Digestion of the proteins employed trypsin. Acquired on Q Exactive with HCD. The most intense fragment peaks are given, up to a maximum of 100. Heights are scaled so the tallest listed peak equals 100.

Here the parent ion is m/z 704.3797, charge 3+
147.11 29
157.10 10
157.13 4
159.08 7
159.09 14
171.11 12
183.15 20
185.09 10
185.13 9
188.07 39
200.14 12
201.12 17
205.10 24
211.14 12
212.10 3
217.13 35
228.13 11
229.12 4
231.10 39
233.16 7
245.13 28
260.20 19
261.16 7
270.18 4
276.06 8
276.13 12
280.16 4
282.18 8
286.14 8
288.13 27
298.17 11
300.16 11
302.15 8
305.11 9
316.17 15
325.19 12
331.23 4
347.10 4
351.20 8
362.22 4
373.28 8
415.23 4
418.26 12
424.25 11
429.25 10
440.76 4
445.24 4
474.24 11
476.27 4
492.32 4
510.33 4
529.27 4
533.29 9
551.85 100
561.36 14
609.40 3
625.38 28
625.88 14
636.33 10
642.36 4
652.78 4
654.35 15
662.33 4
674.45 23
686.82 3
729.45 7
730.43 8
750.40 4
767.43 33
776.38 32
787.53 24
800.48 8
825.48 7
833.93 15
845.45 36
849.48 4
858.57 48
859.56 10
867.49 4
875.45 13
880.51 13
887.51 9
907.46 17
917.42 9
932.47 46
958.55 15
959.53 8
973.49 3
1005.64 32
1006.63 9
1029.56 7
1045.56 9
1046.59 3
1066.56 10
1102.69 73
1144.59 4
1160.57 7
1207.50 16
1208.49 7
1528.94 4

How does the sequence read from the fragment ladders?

The precursor ion at m/z 704.3797 carries charge 3+, so its neutral mass is 2110.117 Da.

y series, C-terminal end first, starting from the mass of water plus a proton (19.018):
y1 147.11: +128.09 = K
y2 260.20: +113.09 = L/I
y4 418.26: +158.06 = a gap consistent with A + S, or G + T
y5 533.29: +115.03 = D
y6 662.33: +129.04 = E
y7 776.38: +114.05 = N
y8 875.45: +99.07 = V
y9 932.47: +57.02 = G
y10 1045.56: +113.09 = L/I
y11 1160.57: +115.01 = D
Intact peptide (MH+) less the final y ion: 950.55 = a gap (residues unknown)

Reading from the N-terminal end, the b series starts at a proton (1.007):
b2 212.10: +211.09 = a gap consistent with N + P
b3 325.19: +113.09 = L/I
b4 424.25: +99.06 = V
b6 654.35: +230.10 = a gap consistent with E + T, or M + V
b7 767.43: +113.08 = L/I
b8 880.51: +113.08 = L/I
b10 1066.56: +186.05 = a gap consistent with A + D, or E + G

The complement of y 1160.57 lies 71.05 from b 880.51: A

These singly charged ions give only part of the sequence: {211.09}LV{230.10}LLADLGVNED{158.06}LK. I and L are not distinguished.

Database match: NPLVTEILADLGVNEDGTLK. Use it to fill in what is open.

- NP: calculated 211.096, observed 211.09
- TE: calculated 230.090, observed 230.10
- GT: calculated 158.069, observed 158.06
Calculated mass 2110.116 Da; observed 2110.117 Da.

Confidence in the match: 99%
Peak annotations:
mz,ion
147.11,y1+
260.20,y2+
418.26,y4+
533.29,y5+
662.33,y6+
776.38,y7+
875.45,y8+
932.47,y9+
1045.56,y10+
1160.57,y11+
212.10,b2+
325.19,b3+
424.25,b4+
654.35,b6+
767.43,b7+
880.51,b8+
1066.56,b10+
201.12,y4-NH3++
636.33,b6-H2O+
750.40,b7-NH3+
270.18,internal-LGV
286.14,internal-DLG
300.16,internal-LAD